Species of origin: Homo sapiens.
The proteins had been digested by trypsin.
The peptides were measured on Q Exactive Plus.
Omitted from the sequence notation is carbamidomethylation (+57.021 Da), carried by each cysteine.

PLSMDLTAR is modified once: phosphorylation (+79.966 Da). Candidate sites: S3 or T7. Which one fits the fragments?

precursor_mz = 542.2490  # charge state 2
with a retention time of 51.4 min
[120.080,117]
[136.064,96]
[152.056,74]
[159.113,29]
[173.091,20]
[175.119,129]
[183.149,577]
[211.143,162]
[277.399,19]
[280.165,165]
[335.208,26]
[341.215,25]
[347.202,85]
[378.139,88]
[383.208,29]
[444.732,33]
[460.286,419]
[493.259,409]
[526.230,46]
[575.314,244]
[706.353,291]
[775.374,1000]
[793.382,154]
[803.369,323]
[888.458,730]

y4 at 460.286, y5 at 575.314 and y6 at 706.353: consistent with S3, not with T7. The modified site is S3, giving PLS(ph)MDLTAR.

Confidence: very strong
Peak annotations:
m/z 173.09: internal TA
m/z 175.12: y1
m/z 183.15: a2
m/z 211.14: b2
m/z 280.17: b3-H3PO4
m/z 347.20: y3
m/z 378.14: b3
m/z 444.73: y8-H3PO4^2
m/z 460.29: y4
m/z 493.26: precursor-H3PO4^2
m/z 526.23: b5-H3PO4
m/z 575.31: y5
m/z 706.35: y6
m/z 775.37: y7-H3PO4
m/z 888.46: y8-H3PO4